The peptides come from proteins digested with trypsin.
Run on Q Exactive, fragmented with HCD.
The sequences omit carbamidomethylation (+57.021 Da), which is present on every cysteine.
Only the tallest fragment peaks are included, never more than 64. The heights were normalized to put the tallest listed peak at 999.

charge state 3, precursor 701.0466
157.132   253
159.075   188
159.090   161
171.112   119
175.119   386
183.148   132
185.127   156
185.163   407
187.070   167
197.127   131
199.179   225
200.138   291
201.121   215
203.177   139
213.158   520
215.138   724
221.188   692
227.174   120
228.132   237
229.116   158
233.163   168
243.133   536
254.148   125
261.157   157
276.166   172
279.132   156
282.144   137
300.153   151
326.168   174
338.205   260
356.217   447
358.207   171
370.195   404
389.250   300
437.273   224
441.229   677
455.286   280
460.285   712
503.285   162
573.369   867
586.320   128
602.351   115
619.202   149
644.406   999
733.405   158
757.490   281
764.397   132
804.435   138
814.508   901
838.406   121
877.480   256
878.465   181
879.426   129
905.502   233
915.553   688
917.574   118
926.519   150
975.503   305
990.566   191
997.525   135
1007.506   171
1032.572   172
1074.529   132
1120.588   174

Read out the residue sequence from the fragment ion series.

The precursor ion (m/z 701.0466, charge 3+) has a neutral mass of 2100.118 Da.

y series, C-terminal end first, starting from the mass of water plus a proton (19.018):
y1 175.119: +156.101 = R
y2 276.166: +101.047 = T
y3 389.250: +113.084 = L/I
y4 460.285: +71.035 = A
y5 573.369: +113.084 = L/I
y6 644.406: +71.037 = A
y7 757.490: +113.084 = L/I
y8 814.508: +57.018 = G
y9 915.553: +101.045 = T
MH+ exceeds the last y ion by 1185.57, corresponding to residues not identified by this step

The b-ion series, read from the N-terminus, with a start of 1.007 (one proton):
b2 243.133: +242.126 = a gap, perhaps E + L/I, or K + N
b3 356.217: +113.084 = L/I
b4 455.286: +99.069 = V
b5 586.320: +131.034 = M

From b 586.320, y 915.553 and the neutral mass: 600.26 = residues not identified by this step

These steps get as far as [gap 242.126]LVM[gap 600.26]TGLALALTR, leaving the gaps open. L = Leu or Ile.

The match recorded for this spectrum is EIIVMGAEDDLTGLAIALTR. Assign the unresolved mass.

242.126: EI, 242.127 by calculation
600.26: GAEDDL, 600.239 by calculation
Whole peptide: calculated 2100.114 Da, measured 2100.118.

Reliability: confident
Identified fragments: internal LA-CO (157.132), internal TG (159.075), internal GL (171.112), y1 (175.119), internal LA (185.127), internal IV-CO (185.163), internal II-CO (199.179), internal DL-CO (201.121), internal IV (213.158), a2 (215.138), internal II (227.174), internal DL (229.116), b2 (243.133), y2 (276.166), b3-H2O (338.205), b3 (356.217), y3 (389.250), b4-H2O (437.273), b4 (455.286), y4 (460.285), y5 (573.369), b5 (586.320), y6 (644.406), y7 (757.490), y8 (814.508), y9 (915.553)